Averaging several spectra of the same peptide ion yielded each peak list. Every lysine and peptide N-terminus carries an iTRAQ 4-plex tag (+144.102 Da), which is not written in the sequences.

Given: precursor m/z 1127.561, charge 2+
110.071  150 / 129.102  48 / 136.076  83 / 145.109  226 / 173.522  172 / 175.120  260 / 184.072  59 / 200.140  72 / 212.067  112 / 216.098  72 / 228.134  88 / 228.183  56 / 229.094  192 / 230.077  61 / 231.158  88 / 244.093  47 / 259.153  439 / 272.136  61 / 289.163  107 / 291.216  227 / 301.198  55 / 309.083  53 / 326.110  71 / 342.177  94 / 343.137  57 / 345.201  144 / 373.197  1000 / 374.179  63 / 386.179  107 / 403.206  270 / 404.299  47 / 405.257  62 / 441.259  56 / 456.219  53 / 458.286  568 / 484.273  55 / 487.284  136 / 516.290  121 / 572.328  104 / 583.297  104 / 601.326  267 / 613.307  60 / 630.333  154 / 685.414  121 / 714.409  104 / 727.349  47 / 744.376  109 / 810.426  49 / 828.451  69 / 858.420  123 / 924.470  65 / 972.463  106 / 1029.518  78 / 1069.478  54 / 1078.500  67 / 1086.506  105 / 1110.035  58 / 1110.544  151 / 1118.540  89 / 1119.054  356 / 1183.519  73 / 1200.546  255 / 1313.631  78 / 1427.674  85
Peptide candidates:
- NNININNINNNNNNINNR (prob. 99%)
Modifications: only the fixed ones; Calculated mass: 2253.1081 Da; Share of listed intensity explained: 67%; Residues whose order the peaks leave open: I3-N6
Labelled peaks:
* 373.197 = b2
* 458.286 = a3
* 259.153 = b1
* 1119.054 = precursor-NH3^2
* 403.206 = y3
* 175.120 = y1
* 1200.546 = y10
* 145.109 = intact tag
* 229.094 = NN internal
* 630.333 = y5
* 345.201 = a2
* 858.420 = y7
* 516.290 = y4
* 744.376 = y6
* 386.179 = y3-NH3
* 289.163 = y2
* 972.463 = y8
* 1086.506 = y9
* 583.297 = b4-NH3
* 342.177 = NIN internal
* 228.134 = NI internal
* 231.158 = a1
* 1427.674 = y12
* 1313.631 = y11
* 1183.519 = y10-NH3
* 200.140 = NI-CO internal
* 924.470 = b7-NH3
* 272.136 = y2-NH3
* 613.307 = y5-NH3
* 343.137 = NNN internal
* 1069.478 = y9-NH3
* 456.219 = NINN internal
* 810.426 = b6-NH3
* 727.349 = y6-NH3

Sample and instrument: organism=Plasmodium falciparum. Which fragmentation method? HCD.